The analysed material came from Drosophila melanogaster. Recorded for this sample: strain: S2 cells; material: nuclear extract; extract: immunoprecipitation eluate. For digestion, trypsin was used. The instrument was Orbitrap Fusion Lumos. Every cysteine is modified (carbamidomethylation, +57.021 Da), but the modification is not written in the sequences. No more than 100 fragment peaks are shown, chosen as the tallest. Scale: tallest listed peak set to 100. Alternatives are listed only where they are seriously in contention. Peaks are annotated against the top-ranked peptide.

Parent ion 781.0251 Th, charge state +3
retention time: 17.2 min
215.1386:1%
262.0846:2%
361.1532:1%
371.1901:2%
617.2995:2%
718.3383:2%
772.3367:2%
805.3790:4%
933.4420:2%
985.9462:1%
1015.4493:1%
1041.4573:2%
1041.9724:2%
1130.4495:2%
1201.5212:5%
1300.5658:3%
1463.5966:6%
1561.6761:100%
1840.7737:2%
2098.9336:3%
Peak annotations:
805.3790,y(7)
2098.9336,y(17)
1840.7737,y(15)-NH3
933.4420,y(8)
617.2995,y(5)
718.3383,y(6)
1041.4573,y(17)-NH3^2
371.1901,b(3)
985.9462,y(16)^2
215.1386,a(2)
Ranked matches:
1. LEQLQQHCQDQQSTGEQQR: fairly confident, 90%
Modified residues: only the fixed ones; Intensity explained: 14%; Bonds covered: 6 of 18; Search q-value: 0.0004; Protein: RE72291p (GM130, Q8IGK8); Observed mass: 2340.053 Da; Residues the ladder does not order: L1-E2, L4-Q11, G15-R19